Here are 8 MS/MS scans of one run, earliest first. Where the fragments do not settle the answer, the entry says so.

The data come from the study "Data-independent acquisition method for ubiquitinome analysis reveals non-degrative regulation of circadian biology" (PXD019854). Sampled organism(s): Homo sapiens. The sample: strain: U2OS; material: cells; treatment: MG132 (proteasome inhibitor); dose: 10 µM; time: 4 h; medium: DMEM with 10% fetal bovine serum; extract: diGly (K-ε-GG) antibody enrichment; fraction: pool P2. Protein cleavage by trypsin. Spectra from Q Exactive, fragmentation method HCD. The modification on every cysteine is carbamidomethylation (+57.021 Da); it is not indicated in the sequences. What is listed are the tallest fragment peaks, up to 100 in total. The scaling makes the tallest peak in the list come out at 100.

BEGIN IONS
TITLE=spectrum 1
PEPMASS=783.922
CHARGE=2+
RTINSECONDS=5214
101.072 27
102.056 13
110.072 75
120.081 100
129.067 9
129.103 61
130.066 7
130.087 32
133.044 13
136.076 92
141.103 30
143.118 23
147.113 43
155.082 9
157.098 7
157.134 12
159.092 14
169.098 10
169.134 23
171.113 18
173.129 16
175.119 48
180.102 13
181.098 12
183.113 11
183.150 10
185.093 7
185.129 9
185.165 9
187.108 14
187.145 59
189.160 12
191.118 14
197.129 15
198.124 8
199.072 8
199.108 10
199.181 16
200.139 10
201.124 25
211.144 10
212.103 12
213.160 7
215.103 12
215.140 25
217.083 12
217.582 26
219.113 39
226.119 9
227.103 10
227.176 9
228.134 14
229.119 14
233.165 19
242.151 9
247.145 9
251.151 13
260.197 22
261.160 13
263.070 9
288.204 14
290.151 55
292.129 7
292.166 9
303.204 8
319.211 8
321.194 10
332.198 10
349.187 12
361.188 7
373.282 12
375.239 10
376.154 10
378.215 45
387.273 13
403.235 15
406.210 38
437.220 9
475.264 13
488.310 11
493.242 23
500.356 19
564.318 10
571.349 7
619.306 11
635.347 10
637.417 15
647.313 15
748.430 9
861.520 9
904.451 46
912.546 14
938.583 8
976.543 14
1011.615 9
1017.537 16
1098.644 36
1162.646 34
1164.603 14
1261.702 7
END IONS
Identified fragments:
- 175.119: y1 +R
- 475.264: y4 +QAT
- 647.313: y6 +GD
- 904.451: y9 +GSL
- 1017.537: y10 +I
- 1164.603: y11 +F
- 219.113: b2 +AF
- 290.151: b3 +A
- 403.235: b4 +I
- 191.118: a2
- 375.239: a4
- 101.072: Q immonium
- 120.081: F immonium
Leading candidate: AFAIFIGSLGDQATR (prob. 99%)
Explained intensity: 22%

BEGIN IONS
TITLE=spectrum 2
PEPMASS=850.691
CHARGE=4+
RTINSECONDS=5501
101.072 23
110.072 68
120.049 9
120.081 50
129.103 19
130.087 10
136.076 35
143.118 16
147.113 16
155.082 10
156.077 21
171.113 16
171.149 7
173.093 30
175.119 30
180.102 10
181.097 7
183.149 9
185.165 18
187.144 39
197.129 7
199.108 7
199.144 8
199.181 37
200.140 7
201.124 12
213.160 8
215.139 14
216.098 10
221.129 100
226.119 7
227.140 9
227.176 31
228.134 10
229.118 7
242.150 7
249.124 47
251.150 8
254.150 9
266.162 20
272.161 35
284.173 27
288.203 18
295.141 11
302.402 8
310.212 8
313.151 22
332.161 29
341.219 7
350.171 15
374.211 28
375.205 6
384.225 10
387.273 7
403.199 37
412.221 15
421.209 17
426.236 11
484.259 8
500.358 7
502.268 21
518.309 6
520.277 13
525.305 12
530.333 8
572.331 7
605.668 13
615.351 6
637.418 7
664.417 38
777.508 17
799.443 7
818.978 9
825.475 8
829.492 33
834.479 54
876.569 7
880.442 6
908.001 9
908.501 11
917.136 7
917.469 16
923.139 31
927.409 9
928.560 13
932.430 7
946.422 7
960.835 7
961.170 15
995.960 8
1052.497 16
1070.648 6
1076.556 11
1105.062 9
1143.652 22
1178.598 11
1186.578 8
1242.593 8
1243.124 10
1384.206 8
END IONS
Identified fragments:
- 147.113: y1 +K
- 284.173: y2 +H
- 664.417: y6
- 876.569: y8 +VL
- 1070.648: y10 +GH
- 1076.556: y19++
- 1105.062: y20++ +G
- 1178.598: y21++ +F
- 1384.206: y25++
- 923.139: y25+++
- 960.835: y26+++ +I
- 249.124: b2 +TF
- 350.171: b3 +T
- 421.209: b4 +A
- 520.277: b5 +V
- 129.103: y1-H2O
- 130.087: y1-NH3
- 266.162: y2-H2O
- 332.161: b3-H2O
- 403.199: b4-H2O
- 502.268: b5-H2O
- 615.351: b6-H2O
- 221.129: a2
- 254.150: internal TAV-H2O
- 272.161: internal TAV
- 295.141: internal PTN-H2O
- 310.212: internal VIP
- 313.151: internal PTN
- 375.205: internal FNI
- 412.221: internal PTNV
- 426.236: internal IPTN
- 518.309: internal PGLIH
- 110.072: H immonium
- 120.081: F immonium
- 961.170: y26+++ iso1
Leading candidate: TFTAVIPTNVFGPHDNFNIEDGHVLPGLIHK (prob. 90%)
Explained intensity: 46%

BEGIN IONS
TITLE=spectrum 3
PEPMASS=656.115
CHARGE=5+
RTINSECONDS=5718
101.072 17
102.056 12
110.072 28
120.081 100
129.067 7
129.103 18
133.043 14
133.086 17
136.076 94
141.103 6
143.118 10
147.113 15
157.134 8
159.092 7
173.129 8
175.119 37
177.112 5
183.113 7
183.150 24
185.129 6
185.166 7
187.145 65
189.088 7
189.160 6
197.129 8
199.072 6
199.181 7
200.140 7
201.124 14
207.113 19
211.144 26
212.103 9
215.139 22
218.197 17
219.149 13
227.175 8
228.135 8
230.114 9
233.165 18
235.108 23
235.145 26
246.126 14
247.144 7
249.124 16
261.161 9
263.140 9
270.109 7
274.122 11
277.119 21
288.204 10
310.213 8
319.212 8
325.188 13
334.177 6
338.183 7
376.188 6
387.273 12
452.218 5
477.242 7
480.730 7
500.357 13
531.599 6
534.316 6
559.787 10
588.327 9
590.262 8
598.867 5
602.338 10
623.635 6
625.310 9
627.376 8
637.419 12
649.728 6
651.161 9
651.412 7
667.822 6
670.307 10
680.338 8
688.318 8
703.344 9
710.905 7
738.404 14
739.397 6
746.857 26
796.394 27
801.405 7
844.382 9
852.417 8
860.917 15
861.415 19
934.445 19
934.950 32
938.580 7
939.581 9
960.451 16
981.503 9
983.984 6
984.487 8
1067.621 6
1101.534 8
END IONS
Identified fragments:
- 175.119: y1 +R
- 338.183: y2 +Y
- 588.327: y4 +HI
- 981.503: y8
- 559.787: y9++ +H
- 667.822: y11++ +SE
- 703.344: y12++ +A
- 746.857: y13++ +S
- 796.394: y14++ +V
- 860.917: y15++ +E
- 934.445: y16++ +F
- 983.984: y17++ +V
- 688.318: b6
- 801.405: b7 +L
- 1101.534: y9-NH3
- 199.072: b2-H2O
- 670.307: b6-H2O
- 189.088: a2
- 334.177: internal AYV
- 376.188: internal VFE
- 101.072: Q immonium
- 102.056: E immonium
- 110.072: H immonium
- 120.081: F immonium
- 133.043: C(cam) immonium
- 136.076: Y immonium
- 861.415: y15++ iso1
- 934.950: y16++ iso1
- 984.487: y17++ iso1
Leading candidate: DTQETLLCIAYVFEVSASEHGAQHHIYR as its M+2 isotope (prob. 90%)
Explained intensity: 41%

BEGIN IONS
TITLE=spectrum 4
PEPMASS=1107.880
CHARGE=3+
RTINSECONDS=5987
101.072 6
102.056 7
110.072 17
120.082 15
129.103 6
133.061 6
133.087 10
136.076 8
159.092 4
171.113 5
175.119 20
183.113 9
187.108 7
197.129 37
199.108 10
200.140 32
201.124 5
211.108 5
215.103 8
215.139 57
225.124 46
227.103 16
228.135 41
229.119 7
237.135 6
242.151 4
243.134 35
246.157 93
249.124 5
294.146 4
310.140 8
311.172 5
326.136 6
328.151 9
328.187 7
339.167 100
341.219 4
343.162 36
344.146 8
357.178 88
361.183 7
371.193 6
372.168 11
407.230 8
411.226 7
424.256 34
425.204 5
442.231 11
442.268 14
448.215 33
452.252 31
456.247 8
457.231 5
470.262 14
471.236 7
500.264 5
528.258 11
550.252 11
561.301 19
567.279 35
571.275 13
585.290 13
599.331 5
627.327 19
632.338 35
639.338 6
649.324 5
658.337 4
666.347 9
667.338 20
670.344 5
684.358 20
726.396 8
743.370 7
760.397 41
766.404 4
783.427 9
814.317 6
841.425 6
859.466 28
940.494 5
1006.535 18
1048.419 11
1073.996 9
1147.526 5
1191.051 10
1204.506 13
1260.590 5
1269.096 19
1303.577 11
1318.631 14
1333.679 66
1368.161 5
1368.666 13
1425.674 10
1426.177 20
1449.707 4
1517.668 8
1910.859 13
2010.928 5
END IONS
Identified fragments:
- 175.119: y1 +R
- 246.157: y2 +A
- 361.183: y3 +D
- 448.215: y4 +S
- 561.301: y5 +I
- 632.338: y6 +A
- 760.397: y7 +Q
- 859.466: y8 +V
- 1006.535: y9 +F
- 1333.679: y12 +PET
- 667.338: y12++
- 1910.859: y18
- 1073.996: y20++ +HV
- 1147.526: y21++ +F
- 1191.051: y22++ +S
- 1269.096: y24++ +GV
- 1318.631: y25++ +V
- 1368.161: y26++ +V
- 1425.674: y27++ +D
- 243.134: b2 +EL
- 357.178: b3 +N
- 470.262: b4 +I
- 585.290: b5 +D
- 684.358: b6 +V
- 783.427: b7 +V
- 743.370: y7-NH3
- 658.337: y12-H2O++
- 1260.590: y24-NH3++
- 225.124: b2-H2O
- 339.167: b3-H2O
- 452.252: b4-H2O
- 567.279: b5-H2O
- 666.347: b6-H2O
- 766.404: b7-NH3
- 102.056: a1
- 215.139: a2
- 442.268: a4
- 183.113: internal IS-H2O
- 187.108: internal VS
- 199.108: internal PE-CO
- 200.140: internal LN-CO
- 201.124: internal IS
- 215.103: internal DV
- 227.103: internal PE
- 228.135: internal LN
- 229.119: internal ID
- 237.135: internal HV
- 249.124: internal TF
- 310.140: internal PET-H2O
- 328.151: internal PET
- 328.187: internal IDV
- 341.219: internal LNI
- 343.162: internal NID
- 371.193: internal DVVG
- 372.168: internal SFH
- 442.231: internal NIDV
- 456.247: internal LNID
- 471.236: internal VSFH
- 101.072: Q immonium
- 110.072: H immonium
- 120.082: F immonium
- 1368.666: y26++ iso1
- 1426.177: y27++ iso1
Leading candidate: ELNIDVVGVSFHVGSGCTDPETFVQAISDAR as its M+2 isotope (prob. 90%)
Explained intensity: 80%

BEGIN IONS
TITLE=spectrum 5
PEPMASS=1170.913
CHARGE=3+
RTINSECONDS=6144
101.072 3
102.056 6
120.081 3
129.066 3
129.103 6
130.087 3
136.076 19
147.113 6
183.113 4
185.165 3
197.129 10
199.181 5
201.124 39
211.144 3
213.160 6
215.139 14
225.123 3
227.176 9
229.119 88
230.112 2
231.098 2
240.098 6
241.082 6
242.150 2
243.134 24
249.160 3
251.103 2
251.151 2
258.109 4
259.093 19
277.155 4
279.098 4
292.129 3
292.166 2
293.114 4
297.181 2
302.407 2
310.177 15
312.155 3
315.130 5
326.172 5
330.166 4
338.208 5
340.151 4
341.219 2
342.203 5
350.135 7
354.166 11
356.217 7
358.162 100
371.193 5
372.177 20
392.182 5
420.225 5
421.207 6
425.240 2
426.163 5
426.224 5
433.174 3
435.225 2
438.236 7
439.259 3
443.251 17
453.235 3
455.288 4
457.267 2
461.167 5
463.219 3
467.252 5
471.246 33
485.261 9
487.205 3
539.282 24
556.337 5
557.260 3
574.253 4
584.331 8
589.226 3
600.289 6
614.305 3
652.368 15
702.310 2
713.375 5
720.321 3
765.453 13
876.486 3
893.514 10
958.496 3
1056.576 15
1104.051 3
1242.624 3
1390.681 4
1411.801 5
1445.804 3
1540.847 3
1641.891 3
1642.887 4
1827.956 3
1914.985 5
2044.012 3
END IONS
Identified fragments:
- 147.113: y1 +K
- 310.177: y2 +Y
- 438.236: y3 +Q
- 539.282: y4 +T
- 652.368: y5 +L
- 765.453: y6 +L
- 893.514: y7 +Q
- 1056.576: y8 +Y
- 1411.801: y10 +K(+114.04)L
- 1540.847: y11 +E
- 1641.891: y12 +T
- 1827.956: y14 +GE
- 1914.985: y15 +S
- 2044.012: y16 +E
- 1104.051: y17++ +Y
- 229.119: b2 +VE
- 358.162: b3 +E
- 471.246: b4 +I
- 584.331: b5 +L
- 713.375: b6 +E
- 129.103: y1-H2O
- 130.087: y1-NH3
- 292.166: y2-H2O
- 420.225: y3-H2O
- 421.207: y3-NH3
- 876.486: y7-NH3
- 1390.681: y22-NH3++
- 340.151: b3-H2O
- 453.235: b4-H2O
- 201.124: a2
- 330.166: a3
- 443.251: a4
- 556.337: a5
- 197.129: internal LT-H2O
- 199.181: internal IL-CO
- 215.139: internal LT
- 225.123: internal EI-H2O
- 227.176: internal IL
- 230.112: internal TQ
- 231.098: internal ET
- 240.098: internal EQ-H2O
- 241.082: internal EE-H2O
- 242.150: internal QL
- 243.134: internal EI
- 249.160: internal YL-CO
- 251.103: internal DY-CO
- 258.109: internal EQ
- 259.093: internal EE
- 277.155: internal YL
- 279.098: internal DY
- 292.129: internal YQ
- 293.114: internal YE
- 315.130: internal QAD
- 338.208: internal EIL-H2O
- 350.135: internal ADY
- 354.166: internal EEI-H2O
- 356.217: internal EIL
- 371.193: internal LEQ
- 372.177: internal EEI
- 392.182: internal DYL
- 463.219: internal ADYL
- 485.261: internal EEIL
- 101.072: Q immonium
- 102.056: E immonium
- 136.076: Y immonium
- 1642.887: y12 iso1
Leading candidate: VEEILEQADYLYESGETEK(+114.04)LYQLLTQYK as its M+1 isotope (prob. 98%)
Explained intensity: 86%

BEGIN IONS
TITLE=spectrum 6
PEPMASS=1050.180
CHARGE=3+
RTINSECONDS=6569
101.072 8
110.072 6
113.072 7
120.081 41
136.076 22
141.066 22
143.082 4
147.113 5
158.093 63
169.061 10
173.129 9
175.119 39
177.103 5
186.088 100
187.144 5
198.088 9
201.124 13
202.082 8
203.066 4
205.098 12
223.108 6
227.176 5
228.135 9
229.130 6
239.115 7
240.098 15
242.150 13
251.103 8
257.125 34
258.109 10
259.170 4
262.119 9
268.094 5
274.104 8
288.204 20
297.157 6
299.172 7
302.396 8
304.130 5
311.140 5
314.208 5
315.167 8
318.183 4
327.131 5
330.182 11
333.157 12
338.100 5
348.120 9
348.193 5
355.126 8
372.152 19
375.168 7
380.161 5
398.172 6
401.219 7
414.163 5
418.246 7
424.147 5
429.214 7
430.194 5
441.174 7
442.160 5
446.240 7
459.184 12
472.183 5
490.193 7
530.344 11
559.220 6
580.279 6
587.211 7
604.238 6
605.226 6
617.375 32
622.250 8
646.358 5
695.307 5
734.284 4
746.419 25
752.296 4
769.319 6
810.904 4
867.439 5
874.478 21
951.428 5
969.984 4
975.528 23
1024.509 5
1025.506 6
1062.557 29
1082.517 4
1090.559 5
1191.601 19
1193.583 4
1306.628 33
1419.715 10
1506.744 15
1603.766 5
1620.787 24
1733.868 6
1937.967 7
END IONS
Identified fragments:
- 175.119: y1 +R
- 288.204: y2 +L
- 530.344: y3 +K(+114.04)
- 617.375: y4 +S
- 746.419: y5 +E
- 874.478: y6 +Q
- 975.528: y7 +T
- 1062.557: y8 +S
- 1191.601: y9 +E
- 1306.628: y10 +D
- 1419.715: y11 +L
- 1506.744: y12 +S
- 1620.787: y13 +N
- 810.904: y13++
- 1733.868: y14 +I
- 867.439: y14++
- 1937.967: y16 +GF
- 186.088: b2 +NA
- 257.125: b3 +A
- 372.152: b4 +D
- 459.184: b5 +S
- 622.250: b6 +Y
- 769.319: b7 +F
- 1082.517: b10 +SLL
- 1603.766: y13-NH3
- 1024.509: y17-H2O++
- 169.061: b2-NH3
- 239.115: b3-H2O
- 240.098: b3-NH3
- 355.126: b4-NH3
- 441.174: b5-H2O
- 442.160: b5-NH3
- 604.238: b6-H2O
- 605.226: b6-NH3
- 752.296: b7-NH3
- 951.428: b9-H2O
- 158.093: a2
- 229.130: a3
- 143.082: internal AA
- 173.129: internal SL-CO
- 177.103: internal GF-CO
- 201.124: internal SL
- 202.082: internal NS
- 203.066: internal DS
- 205.098: internal GF
- 223.108: internal SY-CO
- 227.176: internal LL
- 228.135: internal IN
- 242.150: internal LQ
- 251.103: internal SY
- 258.109: internal QE
- 274.104: internal ADS
- 297.157: internal INS-H2O
- 299.172: internal LQG
- 311.140: internal YF
- 314.208: internal SLL
- 315.167: internal INS
- 318.183: internal GFI
- 330.182: internal FSL-H2O
- 333.157: internal QGF
- 348.193: internal FSL
- 380.161: internal SYF-H2O
- 398.172: internal SYF
- 430.194: internal NSLD
- 446.240: internal LQGF
- 101.072: Q immonium
- 120.081: F immonium
- 136.076: Y immonium
Leading candidate: NAADSYFSLLQGFINSLDESTQESK(+114.04)LR as its M+1 isotope (prob. 95%); alternatively NAADSYFSLLQ(+0.98)GFINSLDESTQESK(+114.04)LR (prob. 5%)
The extra dalton could be deamidation or an isotope peak.
Explained intensity: 82%

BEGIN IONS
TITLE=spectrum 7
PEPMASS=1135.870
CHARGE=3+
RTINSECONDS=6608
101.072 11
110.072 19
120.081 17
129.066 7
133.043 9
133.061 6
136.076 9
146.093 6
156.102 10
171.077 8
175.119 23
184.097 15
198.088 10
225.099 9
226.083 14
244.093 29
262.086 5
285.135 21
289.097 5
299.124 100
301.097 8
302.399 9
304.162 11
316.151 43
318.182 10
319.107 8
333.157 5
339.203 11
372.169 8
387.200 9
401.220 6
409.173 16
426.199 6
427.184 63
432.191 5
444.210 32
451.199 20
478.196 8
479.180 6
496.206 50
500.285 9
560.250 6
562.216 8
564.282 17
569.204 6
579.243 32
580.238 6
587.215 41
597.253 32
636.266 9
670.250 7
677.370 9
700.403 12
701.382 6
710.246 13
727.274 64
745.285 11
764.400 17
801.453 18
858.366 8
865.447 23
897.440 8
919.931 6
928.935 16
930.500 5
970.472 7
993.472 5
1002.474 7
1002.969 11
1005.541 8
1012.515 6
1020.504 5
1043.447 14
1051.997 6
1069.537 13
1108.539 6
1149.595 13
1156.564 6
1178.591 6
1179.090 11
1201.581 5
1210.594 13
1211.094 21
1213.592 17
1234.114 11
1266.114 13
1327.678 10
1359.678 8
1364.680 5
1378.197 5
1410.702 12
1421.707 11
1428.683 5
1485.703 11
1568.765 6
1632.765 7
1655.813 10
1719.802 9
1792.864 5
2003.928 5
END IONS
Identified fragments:
- 175.119: y1 +R
- 304.162: y2 +E
- 451.199: y3 +M(+15.99)
- 564.282: y4 +L
- 677.370: y5 +L
- 764.400: y6 +S
- 865.447: y7 +T
- 1012.515: y8 +F
- 1069.537: y9 +G
- 1156.564: y10 +S
- 1213.592: y11 +G
- 1428.683: y14 +GGT
- 1485.703: y15 +G
- 1632.765: y16 +F
- 1719.802: y17 +S
- 928.935: y18++ +H
- 2003.928: y19 +F
- 1002.474: y19++
- 1051.997: y20++ +V
- 1108.539: y21++ +L
- 1210.594: y23++ +GF
- 1359.678: y26++ +GLQ
- 316.151: b3 +LSD
- 427.184: b4 +Q(-17.03)
- 587.215: b5 +C
- 745.285: b7 +TG
- 858.366: b8 +L
- 1043.447: b10 +QG
- 387.200: y3-CH4SO
- 500.285: y4-CH4SO
- 700.403: y6-CH4SO
- 801.453: y7-CH4SO
- 1005.541: y9-CH4SO
- 1149.595: y11-CH4SO
- 1364.680: y14-CH4SO
- 1421.707: y15-CH4SO
- 1568.765: y16-CH4SO
- 1655.813: y17-CH4SO
- 1792.864: y18-CH4SO
- 919.931: y18-H2O++
- 970.472: y19-CH4SO++
- 993.472: y19-H2O++
- 1178.591: y23-CH4SO++
- 1201.581: y23-H2O++
- 1266.114: y24-NH3++
- 1327.678: y26-CH4SO++
- 409.173: b4-H2O
- 569.204: b5-H2O
- 670.250: b6-H2O
- 727.274: b7-H2O
- 225.099: internal HS
- 262.086: internal CT
- 285.135: internal FH
- 301.097: internal CTG-H2O
- 318.182: internal GFL
- 319.107: internal CTG
- 333.157: internal QGF
- 372.169: internal FHS
- 432.191: internal CTGL
- 101.072: Q immonium
- 110.072: H immonium
- 120.081: F immonium
- 133.043: C(cam) immonium
- 1002.969: y19++ iso1
- 1179.090: y23-CH4SO++ iso1
- 1211.094: y23++ iso1
Leading candidate: LSDQ(-17.03)CTGLQGFLVFHSFGGGTGSGFTSLLM(+15.99)ER (prob. 50%)

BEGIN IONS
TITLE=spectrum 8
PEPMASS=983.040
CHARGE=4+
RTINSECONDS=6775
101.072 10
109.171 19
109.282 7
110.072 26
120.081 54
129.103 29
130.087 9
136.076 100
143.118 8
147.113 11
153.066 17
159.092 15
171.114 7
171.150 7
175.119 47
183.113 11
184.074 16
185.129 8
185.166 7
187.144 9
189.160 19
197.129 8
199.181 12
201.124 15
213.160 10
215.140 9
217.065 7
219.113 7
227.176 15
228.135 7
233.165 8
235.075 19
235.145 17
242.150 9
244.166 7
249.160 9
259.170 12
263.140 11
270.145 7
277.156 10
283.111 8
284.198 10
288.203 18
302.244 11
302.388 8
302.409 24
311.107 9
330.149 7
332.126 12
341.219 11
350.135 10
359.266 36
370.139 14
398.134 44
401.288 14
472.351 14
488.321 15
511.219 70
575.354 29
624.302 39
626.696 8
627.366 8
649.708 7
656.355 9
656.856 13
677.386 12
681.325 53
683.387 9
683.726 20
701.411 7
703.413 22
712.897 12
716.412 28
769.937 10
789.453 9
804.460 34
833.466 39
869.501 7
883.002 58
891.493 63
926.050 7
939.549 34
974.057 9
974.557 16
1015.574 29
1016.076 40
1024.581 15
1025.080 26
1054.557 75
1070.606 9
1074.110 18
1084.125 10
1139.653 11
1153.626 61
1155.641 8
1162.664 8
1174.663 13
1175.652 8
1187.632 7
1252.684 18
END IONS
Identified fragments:
- 175.119: y1 +R
- 288.203: y2 +L
- 401.288: y3 +L
- 488.321: y4 +S
- 575.354: y5 +S
- 703.413: y6 +Q
- 804.460: y7 +T
- 891.493: y8 +S
- 1054.557: y9 +Y
- 1153.626: y10 +V
- 1252.684: y11 +V
- 1155.641: y30+++
- 350.135: b3 +DSF
- 656.355: b11++
- 712.897: b12++ +L
- 833.466: b14++ +LQ
- 883.002: b15++ +V
- 939.549: b16++ +L
- 626.696: b16+++
- 1139.653: b20++
- 332.126: b3-H2O
- 974.057: b17-H2O++
- 974.557: b17-NH3++
- 1024.581: b18-H2O++
- 1025.080: b18-NH3++
- 1074.110: b19-H2O++
- 1174.663: b21-NH3++
- 183.113: internal LS-H2O
- 185.166: internal LV-CO
- 199.181: internal LL-CO
- 201.124: internal LS
- 213.160: internal LV
- 217.065: internal SM(+15.99)-H2O
- 227.176: internal LL
- 228.135: internal QV
- 235.075: internal SM(+15.99)
- 235.145: internal YV-CO
- 242.150: internal LQ
- 263.140: internal YV
- 283.111: internal M(+15.99)Y-CO
- 311.107: internal M(+15.99)Y
- 341.219: internal LQV
- 101.072: Q immonium
- 110.072: H immonium
- 120.081: F immonium
- 136.076: Y immonium
- 656.856: b11++ iso1
Leading candidate: DSFIKEELLVHLLQVLSTVLSM(+15.99)YVVYSTQSSLLR as its M+2 isotope (prob. 99%)
Explained intensity: 57%